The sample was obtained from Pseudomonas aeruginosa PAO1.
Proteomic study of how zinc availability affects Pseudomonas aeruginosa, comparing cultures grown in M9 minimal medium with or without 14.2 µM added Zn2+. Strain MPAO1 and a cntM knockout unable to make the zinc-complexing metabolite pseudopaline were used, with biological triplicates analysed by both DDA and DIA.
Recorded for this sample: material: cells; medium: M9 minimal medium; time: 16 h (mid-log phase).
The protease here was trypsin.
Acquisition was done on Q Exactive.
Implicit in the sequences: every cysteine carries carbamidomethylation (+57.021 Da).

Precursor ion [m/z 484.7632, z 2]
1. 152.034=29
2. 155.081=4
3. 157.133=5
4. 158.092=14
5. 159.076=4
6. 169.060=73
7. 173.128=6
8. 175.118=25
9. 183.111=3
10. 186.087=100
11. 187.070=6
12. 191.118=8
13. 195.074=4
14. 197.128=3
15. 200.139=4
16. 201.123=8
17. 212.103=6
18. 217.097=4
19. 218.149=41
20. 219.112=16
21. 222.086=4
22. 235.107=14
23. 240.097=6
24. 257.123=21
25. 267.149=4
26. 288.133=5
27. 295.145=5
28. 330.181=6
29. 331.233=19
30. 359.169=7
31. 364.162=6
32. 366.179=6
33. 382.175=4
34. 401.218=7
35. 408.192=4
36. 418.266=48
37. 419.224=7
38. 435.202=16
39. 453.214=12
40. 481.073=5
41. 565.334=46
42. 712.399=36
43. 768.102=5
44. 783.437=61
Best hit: GQAFFSLAK
Assignment confidence: 99%
Mass error: -0.9 ppm; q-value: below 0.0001; Protein's organism: Pseudomonas aeruginosa; Precursor neutral mass: 967.512 Da; Order not shown by the fragments: G1-Q2, A8-K9
Assignments:
mz,ion
158.09,a2+
169.06,b2-NH3+
186.09,b2+
191.12,int(AF-CO)
200.14,y2-H2O+
201.12,y2-NH3+
217.10,int(FS-H2O)
218.15,y2+
219.11,int(AF)
235.11,int(FS)
240.10,b3-NH3+
257.12,b3+
267.15,int(FF-CO)
295.15,int(FF)
331.23,y3+
364.16,int(FFS-H2O)
366.18,int(AFF)
382.18,int(FFS)
418.27,y4+
453.21,int(AFFS)
565.33,y5+
712.40,y6+
783.44,y7+